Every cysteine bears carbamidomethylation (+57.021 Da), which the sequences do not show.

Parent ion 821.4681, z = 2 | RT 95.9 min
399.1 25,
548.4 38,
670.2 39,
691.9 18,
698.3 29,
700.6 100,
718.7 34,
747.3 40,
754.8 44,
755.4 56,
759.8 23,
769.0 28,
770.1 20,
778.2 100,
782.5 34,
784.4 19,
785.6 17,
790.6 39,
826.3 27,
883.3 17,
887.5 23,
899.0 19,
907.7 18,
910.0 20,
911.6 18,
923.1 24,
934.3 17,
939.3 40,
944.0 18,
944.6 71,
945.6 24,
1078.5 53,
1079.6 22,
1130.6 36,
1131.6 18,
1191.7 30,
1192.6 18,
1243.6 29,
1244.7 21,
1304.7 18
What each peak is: y8 (887.5) | y9 (944.6) | y11 (1130.6) | y12 (1243.6) | y13++ (700.6) | b3 (399.1) | b6 (698.3) | b7 (755.4) | b8 (826.3) | b10++ (548.4) | b14++ (769.0) | b11-NH3 (1191.7) | b12-NH3 (1304.7) | y9 M+1 (945.6) | y11 M+1 (1131.6) | b11-NH3 M+1 (1192.6) | y12 M+1 (1244.7)
Call: (+42.01)-AERLSVGALRIINTS
Estimated confidence: very strong
PTMs: acetylation on the N-terminus
Mass error: +0.4 ppm
Intensity explained: 46%
Cleavages seen: 8 of 14
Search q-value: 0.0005
From protein: Replication factor A protein 1 (ssb1, Q92372)
Protein's organism: Schizosaccharomyces pombe
Order not fixed by the main ion series: A1-E2, S5-V6, L9-R10, I11-T14

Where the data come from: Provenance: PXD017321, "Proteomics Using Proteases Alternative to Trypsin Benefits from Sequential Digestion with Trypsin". Source species: Schizosaccharomyces pombe OY26. Conditions of this sample: strain: oy26; material: whole cell lysate; extract: in-gel digest with AspN. The peptides come from proteins digested with Asp-N. Instrument = LTQ Orbitrap Elite; fragmentation = CID. Fragment m/z values are accurate only to about 0.5.